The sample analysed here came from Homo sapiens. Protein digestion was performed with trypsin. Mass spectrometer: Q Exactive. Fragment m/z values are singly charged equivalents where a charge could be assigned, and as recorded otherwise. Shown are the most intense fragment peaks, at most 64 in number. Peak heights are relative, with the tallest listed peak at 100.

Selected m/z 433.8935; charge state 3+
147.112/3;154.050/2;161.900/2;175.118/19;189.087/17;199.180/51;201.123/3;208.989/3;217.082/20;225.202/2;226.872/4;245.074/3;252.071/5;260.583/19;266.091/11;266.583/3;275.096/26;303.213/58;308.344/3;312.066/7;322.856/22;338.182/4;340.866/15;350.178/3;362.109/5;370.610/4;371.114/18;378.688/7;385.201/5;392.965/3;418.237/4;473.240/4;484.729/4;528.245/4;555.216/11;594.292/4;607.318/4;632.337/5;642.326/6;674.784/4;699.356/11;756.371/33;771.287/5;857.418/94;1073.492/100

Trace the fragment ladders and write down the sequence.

The precursor's neutral mass is 1298.659 Da, given m/z 433.8935 and charge 3+.

Take water plus a proton (19.018) as the start and read the y series from the C-terminus:
y1 175.118: +156.100 = R
y2 303.213: +128.095 = K
y3 418.237: +115.024 = D
y5 642.326: +224.089 = tentatively H + S, order unknown
y6 699.356: +57.030 = G
y7 756.371: +57.015 = G
y8 857.418: +101.047 = T
y10 1073.492: +216.074 = tentatively C + L/I, or D + T, or E + S, order unknown
End of the y ladder to MH+: 226.17 = perhaps L/I + L/I

That gives [gap 226.17][gap 216.074]TGG[gap 224.089]DKR; these steps do not settle the rest.

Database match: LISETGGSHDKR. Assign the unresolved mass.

226.17: LI, 226.168 by calculation
216.074: SE, 216.075 by calculation
224.089: SH, 224.091 by calculation
Calculated mass 1298.658 Da; observed 1298.659 Da.

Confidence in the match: 0.99
Fragment annotation: y1 at 175.118; y2 at 303.213; y3 at 418.237; y5 at 642.326; y6 at 699.356; y6^2+ at 350.178; y7 at 756.371; y7^2+ at 378.688; y8 at 857.418; y10 at 1073.492; y9-H2O^2+ at 484.729; y10-H2O^2+ at 528.245; a2 at 199.180; int. SE-CO at 189.087; int. IS at 201.123; int. SE at 217.082